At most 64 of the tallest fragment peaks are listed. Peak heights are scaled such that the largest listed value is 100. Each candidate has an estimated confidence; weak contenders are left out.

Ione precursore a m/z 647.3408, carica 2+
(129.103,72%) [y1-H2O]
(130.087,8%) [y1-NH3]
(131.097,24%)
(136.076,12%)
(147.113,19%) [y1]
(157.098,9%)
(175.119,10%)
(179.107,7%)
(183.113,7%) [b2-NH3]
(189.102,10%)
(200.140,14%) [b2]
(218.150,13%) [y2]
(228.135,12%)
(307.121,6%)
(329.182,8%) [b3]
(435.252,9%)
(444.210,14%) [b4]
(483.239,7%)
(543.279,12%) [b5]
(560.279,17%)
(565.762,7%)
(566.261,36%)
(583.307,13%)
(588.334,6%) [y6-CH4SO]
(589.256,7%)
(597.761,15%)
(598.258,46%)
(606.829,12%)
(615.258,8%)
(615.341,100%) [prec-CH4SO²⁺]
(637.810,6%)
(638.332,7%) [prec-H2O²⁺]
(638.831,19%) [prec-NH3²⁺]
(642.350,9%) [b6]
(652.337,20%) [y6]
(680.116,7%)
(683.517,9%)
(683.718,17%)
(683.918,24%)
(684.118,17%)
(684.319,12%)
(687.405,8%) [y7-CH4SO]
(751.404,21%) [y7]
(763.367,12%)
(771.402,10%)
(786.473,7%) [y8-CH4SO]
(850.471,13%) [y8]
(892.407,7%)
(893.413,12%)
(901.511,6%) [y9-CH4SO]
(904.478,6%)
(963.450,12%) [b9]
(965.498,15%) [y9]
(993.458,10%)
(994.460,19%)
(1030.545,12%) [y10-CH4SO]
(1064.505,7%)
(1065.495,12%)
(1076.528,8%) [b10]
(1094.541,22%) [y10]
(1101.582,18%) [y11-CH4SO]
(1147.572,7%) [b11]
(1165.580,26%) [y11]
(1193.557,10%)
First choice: KAEDVVSSM[Oxidation]LAK
Estimated probability: 0.99
PTMs: oxidation on M9
Formula: C54H96N14O20S
Monoisotopic mass: 1292.6646 Da
Bonds covered: 9 of 11
Species: Arabidopsis thaliana
Neutral mass: 1292.667 Da
Residues whose order the peaks leave open: S7-M9

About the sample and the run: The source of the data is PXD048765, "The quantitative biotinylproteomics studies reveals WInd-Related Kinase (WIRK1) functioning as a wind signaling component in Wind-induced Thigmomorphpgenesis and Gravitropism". In terms of species, the sample is from Arabidopsis thaliana. Conditions of this sample: material: aerial parts; treatment: wind 4 m/s for 5 min; genotype: MKK1-TurboID transgenic. Analysis was carried out on Orbitrap Fusion Lumos.